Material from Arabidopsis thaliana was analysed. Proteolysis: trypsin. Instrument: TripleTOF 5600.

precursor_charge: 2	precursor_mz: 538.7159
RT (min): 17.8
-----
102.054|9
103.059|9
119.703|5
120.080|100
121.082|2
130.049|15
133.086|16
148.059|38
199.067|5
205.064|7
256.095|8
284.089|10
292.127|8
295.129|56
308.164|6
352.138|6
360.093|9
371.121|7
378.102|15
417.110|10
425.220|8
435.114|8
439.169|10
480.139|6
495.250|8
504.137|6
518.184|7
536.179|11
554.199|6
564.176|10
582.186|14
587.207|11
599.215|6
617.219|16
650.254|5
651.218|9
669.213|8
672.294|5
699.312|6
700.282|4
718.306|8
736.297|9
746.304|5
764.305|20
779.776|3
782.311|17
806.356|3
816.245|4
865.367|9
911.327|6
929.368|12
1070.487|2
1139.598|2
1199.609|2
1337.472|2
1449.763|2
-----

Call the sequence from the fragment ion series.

In neutral form, the 2+ precursor at m/z 538.7159 has a mass of 1075.417 Da.

y ions read from the C-terminal end; the starting point is water plus a proton (19.018):
y1 148.059: +129.041 = E
y2 295.129: +147.070 = F
y4 495.250: +200.121 = a gap that could be L/I + S, or T + V
Last y -> MH+ (whole peptide): 581.17 = an open gap

b-ion ladder, read starting at the N-terminus, from a single proton (1.007):
b? 378.102: +377.095 = an open gap
b? 435.114: +57.012 = G
b? 582.186: +147.072 = F
b? 669.213: +87.027 = S
b? 782.311: +113.098 = L/I
b? 929.368: +147.057 = F
Delta (MH+ - H2O - last b): 129.05 = E

Partial sequence: {377.095}GFSLFE. L = Leu or Ile.

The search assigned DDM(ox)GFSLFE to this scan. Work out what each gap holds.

- DDM(ox): calculated 377.089, observed 377.095
The peptide's calculated mass is 1075.417 Da.

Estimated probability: 99%
Matched peaks:
102.054: imm E
120.080: imm F
121.082: imm F 13C
130.049: y1-H2O
148.059: y1
205.064: int M(ox)G
292.127: int GFS
295.129: y2
371.121: b4-CH4SO
378.102: b3
417.110: b4-H2O
435.114: b4
495.250: y4
518.184: b5-CH4SO
564.176: b5-H2O
582.186: b5
651.218: b6-H2O
669.213: b6
718.306: b7-CH4SO
764.305: b7-H2O
782.311: b7
865.367: b8-CH4SO
929.368: b8